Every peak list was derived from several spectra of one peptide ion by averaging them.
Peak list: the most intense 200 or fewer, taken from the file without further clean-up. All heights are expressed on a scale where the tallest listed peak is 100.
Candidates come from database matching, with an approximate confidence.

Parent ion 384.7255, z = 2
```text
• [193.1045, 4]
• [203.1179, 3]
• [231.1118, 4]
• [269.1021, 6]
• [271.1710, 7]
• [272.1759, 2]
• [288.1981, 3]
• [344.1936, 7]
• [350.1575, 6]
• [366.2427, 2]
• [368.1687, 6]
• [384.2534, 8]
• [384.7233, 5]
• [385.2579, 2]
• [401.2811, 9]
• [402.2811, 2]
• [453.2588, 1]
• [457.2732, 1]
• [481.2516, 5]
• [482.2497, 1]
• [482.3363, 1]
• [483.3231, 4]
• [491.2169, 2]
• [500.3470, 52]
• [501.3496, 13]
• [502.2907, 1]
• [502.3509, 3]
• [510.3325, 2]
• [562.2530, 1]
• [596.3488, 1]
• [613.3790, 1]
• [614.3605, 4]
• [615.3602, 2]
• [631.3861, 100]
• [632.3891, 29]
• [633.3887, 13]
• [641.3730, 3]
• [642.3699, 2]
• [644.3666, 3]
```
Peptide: HMVIVVA [85%]
Modified residues: none | Molecular formula: C35H61N9O8S | Theoretical neutral mass: 767.4364 Da | Matched intensity: 79% | Order not fixed by the main ion series: V5-A7
Annotated peaks:
b2 269.1021
y3 288.1981
b3-H2O 350.1575
b3 368.1687
p²⁺ 384.7233
y4 401.2811
y4 13C 402.2811
a4 453.2588
b4 481.2516
b4 13C 482.2497
y5 500.3470
y5 13C 501.3496
y5 13C2 502.3509
y6 631.3861
y6 13C 632.3891
y6 13C2 633.3887

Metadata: The material is from Zea mays. Precursors were fragmented using CID.